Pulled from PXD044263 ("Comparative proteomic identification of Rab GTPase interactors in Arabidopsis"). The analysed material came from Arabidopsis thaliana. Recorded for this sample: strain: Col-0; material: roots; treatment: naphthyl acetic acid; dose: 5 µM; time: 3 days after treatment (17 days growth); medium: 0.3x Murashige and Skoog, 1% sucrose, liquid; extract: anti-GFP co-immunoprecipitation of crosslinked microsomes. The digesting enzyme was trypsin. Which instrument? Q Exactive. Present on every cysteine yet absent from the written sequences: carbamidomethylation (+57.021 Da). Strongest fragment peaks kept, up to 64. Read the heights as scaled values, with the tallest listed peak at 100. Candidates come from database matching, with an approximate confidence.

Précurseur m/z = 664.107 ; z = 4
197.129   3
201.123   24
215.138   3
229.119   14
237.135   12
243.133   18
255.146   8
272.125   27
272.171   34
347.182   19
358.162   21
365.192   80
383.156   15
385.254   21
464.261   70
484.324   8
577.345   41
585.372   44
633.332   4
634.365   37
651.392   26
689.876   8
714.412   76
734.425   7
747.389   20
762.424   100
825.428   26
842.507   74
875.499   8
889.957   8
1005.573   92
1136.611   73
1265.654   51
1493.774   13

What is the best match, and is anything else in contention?
1) NLHVLGQIEGVDLEMYKETVLPR (secure)

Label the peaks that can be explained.
201.12 TV internal, 215.14 IE-CO internal, 229.12 DL internal, 237.14 HV internal, 243.13 IE internal, 255.15 y2-NH3, 272.13 GVD internal, 272.17 y2, 347.18 b3-H2O, 358.16 DLE internal, 365.19 b3, 385.25 y3, 464.26 b4, 484.32 y4, 577.35 b5, 585.37 y5, 633.33 y10²⁺, 634.37 b6, 689.88 y11²⁺, 714.41 y6, 734.43 a7, 747.39 y12²⁺, 762.42 b7, 825.43 y14²⁺, 842.51 y7, 875.50 b8, 889.96 y15²⁺, 1005.57 y8, 1136.61 y9, 1265.65 y10, 1493.77 y12

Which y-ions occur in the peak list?
y2, y3, y4, y5, y6, y7, y8, y9, y10, y11, y12, y14 and y15.